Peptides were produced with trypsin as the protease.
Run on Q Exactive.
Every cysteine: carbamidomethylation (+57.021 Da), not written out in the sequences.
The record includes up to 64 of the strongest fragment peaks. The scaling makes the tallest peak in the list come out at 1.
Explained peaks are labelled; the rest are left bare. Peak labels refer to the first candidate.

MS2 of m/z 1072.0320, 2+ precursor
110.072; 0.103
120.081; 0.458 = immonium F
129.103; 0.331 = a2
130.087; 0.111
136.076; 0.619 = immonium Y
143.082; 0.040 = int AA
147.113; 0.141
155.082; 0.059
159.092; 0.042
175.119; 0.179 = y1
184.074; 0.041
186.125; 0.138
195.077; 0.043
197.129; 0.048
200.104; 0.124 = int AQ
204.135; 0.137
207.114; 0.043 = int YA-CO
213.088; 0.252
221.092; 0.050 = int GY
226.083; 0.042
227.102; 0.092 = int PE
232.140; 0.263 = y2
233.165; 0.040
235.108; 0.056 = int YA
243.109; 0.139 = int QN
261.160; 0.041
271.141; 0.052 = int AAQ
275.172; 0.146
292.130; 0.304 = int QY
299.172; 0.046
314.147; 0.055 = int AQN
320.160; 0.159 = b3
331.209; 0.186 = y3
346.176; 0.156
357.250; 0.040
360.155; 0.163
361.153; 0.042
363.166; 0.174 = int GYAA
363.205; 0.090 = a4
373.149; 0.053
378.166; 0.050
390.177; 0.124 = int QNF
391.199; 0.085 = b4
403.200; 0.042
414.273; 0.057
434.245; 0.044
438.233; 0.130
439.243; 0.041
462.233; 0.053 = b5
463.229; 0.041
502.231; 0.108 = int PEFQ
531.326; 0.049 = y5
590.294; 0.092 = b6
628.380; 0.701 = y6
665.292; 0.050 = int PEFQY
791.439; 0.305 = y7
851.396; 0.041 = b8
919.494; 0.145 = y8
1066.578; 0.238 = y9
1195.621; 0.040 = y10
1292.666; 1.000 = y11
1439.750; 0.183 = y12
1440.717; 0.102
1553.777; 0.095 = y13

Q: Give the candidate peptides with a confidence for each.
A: VGYAAQNFPEFQYPSIVGR
Match probability: 0.99